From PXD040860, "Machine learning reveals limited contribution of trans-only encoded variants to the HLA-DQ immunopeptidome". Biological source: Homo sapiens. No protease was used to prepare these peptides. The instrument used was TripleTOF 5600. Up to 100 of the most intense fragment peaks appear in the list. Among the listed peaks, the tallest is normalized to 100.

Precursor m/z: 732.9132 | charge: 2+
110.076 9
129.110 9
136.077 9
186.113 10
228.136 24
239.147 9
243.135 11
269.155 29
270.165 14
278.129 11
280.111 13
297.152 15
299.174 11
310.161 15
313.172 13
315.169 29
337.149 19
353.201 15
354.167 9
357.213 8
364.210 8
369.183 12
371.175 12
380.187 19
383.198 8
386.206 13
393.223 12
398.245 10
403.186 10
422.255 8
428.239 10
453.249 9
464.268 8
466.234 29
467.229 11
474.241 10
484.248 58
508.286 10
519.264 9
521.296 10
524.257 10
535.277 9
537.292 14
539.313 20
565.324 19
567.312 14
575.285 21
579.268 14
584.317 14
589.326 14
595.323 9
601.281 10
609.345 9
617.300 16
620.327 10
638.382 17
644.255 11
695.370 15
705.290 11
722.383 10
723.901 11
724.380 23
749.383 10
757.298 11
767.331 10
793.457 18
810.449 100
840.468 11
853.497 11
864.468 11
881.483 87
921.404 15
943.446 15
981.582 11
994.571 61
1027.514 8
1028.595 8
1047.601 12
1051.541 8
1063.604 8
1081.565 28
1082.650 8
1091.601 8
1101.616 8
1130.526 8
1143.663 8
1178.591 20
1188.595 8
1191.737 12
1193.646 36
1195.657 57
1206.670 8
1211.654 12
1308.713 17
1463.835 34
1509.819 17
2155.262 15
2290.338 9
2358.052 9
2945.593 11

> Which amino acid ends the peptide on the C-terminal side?
The residue is leucine or isoleucine (L/I).

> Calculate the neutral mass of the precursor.
The expression (m/z − 1.00728) × 2 evaluates to 1463.812 Da.

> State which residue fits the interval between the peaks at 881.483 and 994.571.
The spacing comes out at 113.088. That corresponds to leucine or isoleucine (L/I), residue mass 113.084.

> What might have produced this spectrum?
GVLNSLANVLSQHL
Assignment confidence: confident

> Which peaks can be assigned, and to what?
y2 +HL = 269.155, y4 +SQ = 484.248, y7 +NVL = 810.449, y8 +A = 881.483, y9 +L = 994.571, y10 +S = 1081.565, y11 +N = 1195.657, y12 +L = 1308.713, b6 = 584.317, b10 = 981.582, y3-NH3 = 380.187, y4-H2O = 466.234, y4-NH3 = 467.229, y8-NH3 = 864.468, y10-H2O = 1063.604, y11-NH3 = 1178.591, y11-H2O 2+ = 589.326, y13-H2O 2+ = 695.370, b5-H2O = 453.249, b6-NH3 = 567.312, b11-NH3 = 1051.541, precursor-H2O 2+ = 723.901, precursor-NH3 2+ = 724.380, int. LN = 228.136, int. LNS-H2O = 297.152, int. LAN = 299.174, int. LNS = 315.169, int. NSLA = 386.206

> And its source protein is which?
HLA class II histocompatibility antigen, DM beta chain (HLA-DMB, P28068), residues 67 to 80.

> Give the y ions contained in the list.
y2, y4, y7, y8, y9, y10, y11 and y12.